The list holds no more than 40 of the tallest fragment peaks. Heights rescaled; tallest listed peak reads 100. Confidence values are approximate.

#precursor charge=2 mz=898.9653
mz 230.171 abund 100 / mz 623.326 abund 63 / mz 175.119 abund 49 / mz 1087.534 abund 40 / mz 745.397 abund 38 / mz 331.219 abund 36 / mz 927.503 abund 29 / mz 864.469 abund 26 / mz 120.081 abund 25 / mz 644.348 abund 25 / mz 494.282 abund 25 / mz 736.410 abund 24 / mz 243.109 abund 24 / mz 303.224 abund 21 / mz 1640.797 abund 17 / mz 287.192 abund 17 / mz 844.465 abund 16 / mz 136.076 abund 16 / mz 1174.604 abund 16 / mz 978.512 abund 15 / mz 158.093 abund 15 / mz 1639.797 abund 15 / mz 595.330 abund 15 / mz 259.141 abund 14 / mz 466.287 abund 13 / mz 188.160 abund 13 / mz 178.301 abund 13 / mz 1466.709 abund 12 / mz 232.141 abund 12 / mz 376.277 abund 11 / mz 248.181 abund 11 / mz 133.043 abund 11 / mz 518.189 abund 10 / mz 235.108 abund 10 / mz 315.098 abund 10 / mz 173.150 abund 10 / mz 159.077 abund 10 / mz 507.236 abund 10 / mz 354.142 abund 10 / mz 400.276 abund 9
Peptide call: [TMT6plex]-TYELQNQLAAC[Carbamidomethyl]TR, probability 99%
Calculated mass: 1795.9090 Da
Share of listed intensity explained: 59%
Bond coverage: 8 of 12
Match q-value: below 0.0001
Protein: Fibronectin type III and SPRY domain-containing protein 1 (Fsd1, Q7TPM6)
Position in protein: 77-89
Protein's organism: Mus musculus
Neutral mass: 1795.916 Da
Residues whose order the peaks leave open: Q7-A9, A10-T12
Marked peaks: C(cam) immonium (133.043) | Y immonium (136.076) | y1-17 (158.093) | y1 (175.119) | whole tag (230.171) | int(QN) (243.109) | y2-17 (259.141) | a1 (303.224) | b1 (331.219) | a2 (466.287) | b2 (494.282) | y4 (507.236) | a3 (595.330) | b3 (623.326) | b4 (736.410) | b5 (864.469) | b6 (978.512) | y10 (1174.604) | y12 (1466.709)

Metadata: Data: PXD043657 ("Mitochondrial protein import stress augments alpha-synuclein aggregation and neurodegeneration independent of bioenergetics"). This sample is of Mus musculus origin. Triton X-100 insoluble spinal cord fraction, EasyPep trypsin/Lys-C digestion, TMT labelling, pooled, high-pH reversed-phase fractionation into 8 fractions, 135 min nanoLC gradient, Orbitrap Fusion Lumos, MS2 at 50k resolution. Experimental condition: material: spinal cord, Triton X-100 insoluble fraction; extract: 0.5% Triton X-100 insoluble fraction. The sample was digested using trypsin. Instrument | Orbitrap Fusion Lumos.